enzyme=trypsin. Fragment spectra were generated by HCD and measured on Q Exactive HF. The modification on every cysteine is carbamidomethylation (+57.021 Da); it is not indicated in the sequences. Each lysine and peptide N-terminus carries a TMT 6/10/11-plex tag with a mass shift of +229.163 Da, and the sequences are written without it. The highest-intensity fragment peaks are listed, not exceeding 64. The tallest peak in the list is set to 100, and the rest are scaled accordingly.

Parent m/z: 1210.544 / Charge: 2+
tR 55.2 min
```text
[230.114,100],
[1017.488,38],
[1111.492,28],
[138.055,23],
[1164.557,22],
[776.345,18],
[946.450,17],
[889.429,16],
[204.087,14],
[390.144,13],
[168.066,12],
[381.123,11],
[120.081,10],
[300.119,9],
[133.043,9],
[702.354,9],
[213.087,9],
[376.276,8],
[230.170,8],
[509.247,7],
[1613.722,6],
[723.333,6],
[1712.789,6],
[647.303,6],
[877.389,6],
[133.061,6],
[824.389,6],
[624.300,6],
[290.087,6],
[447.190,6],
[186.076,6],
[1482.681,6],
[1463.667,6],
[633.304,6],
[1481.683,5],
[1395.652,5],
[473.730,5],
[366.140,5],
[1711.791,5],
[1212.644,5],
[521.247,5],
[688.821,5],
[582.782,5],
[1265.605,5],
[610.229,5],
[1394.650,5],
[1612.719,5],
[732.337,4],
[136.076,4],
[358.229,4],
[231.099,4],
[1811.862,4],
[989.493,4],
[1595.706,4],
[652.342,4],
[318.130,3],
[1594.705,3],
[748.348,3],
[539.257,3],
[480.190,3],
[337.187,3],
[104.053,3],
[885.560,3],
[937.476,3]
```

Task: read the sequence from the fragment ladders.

The precursor at m/z 1210.544, charge 2+, has a neutral mass of 2419.073 Da.

y series read C-terminus first; origin at water plus a proton (19.018):
y1 133.061: +114.043 = N
y2 230.114: +97.053 = P
y3 390.144: +160.030 = C(+57.02)
y5 610.229: +220.085 = tentatively G + Y, order unknown
Spacing between the final y ion and MH+: 1809.85 = an open gap

From the N-terminus, the b series, with one proton (1.007) as its origin:
b1 358.229: +357.222 = Q with the terminal +229.16
b3 647.303: +289.074 = tentatively C(+57.02) + E, order unknown
b4 776.345: +129.042 = E
b5 889.429: +113.084 = L/I
b6 946.450: +57.021 = G
b7 1017.488: +71.038 = A
b8 1164.557: +147.069 = F
b9 1265.605: +101.048 = T
b10 1394.650: +129.045 = E
b11 1481.683: +87.033 = S
b12 1612.719: +131.036 = M
b13 1711.791: +99.072 = V

Between the cleavages of b 1711.791 and y 610.229, by the precursor mass: 99.07 = V

So far the sequence reads Q[gap 289.074]ELGAFTESMVV[gap 220.085]CPN, with masses in place of the unread parts. Mass does not tell L from I, so L stands for either.

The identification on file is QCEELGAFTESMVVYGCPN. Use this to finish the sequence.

Gap 289.074 -> C[Carbamidomethyl]E (289.073)
Gap 220.085 -> YG (220.085)
Calculated mass 2419.070 Da; observed 2419.073 Da.

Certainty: confident
Marked peaks:
| m/z | ion |
|---|---|
| 104.053 | immonium M |
| 120.081 | immonium F |
| 133.043 | immonium C(cam) |
| 133.061 | y1 |
| 136.076 | immonium Y |
| 213.087 | y2-NH3 |
| 230.114 | y2 |
| 230.170 | whole tag |
| 231.099 | internal-TE |
| 300.119 | internal-TES-H2O |
| 318.130 | internal-TES |
| 358.229 | b1 |
| 381.123 | internal-YGC |
| 390.144 | y3 |
| 447.190 | internal-ESMV |
| 480.190 | internal-VYGC |
| 610.229 | y5 |
| 647.303 | b3 |
| 748.348 | a4 |
| 776.345 | b4 |
| 889.429 | b5 |
| 946.450 | b6 |
| 989.493 | a7 |
| 1017.488 | b7 |
| 1164.557 | b8 |
| 1265.605 | b9 |
| 1394.650 | b10 |
| 1395.652 | b10 13C |
| 1463.667 | b11-H2O |
| 1481.683 | b11 |
| 1482.681 | b11 13C |
| 1594.705 | b12-H2O |
| 1595.706 | b12-NH3 |
| 1612.719 | b12 |
| 1613.722 | b12 13C |
| 1711.791 | b13 |
| 1712.789 | b13 13C |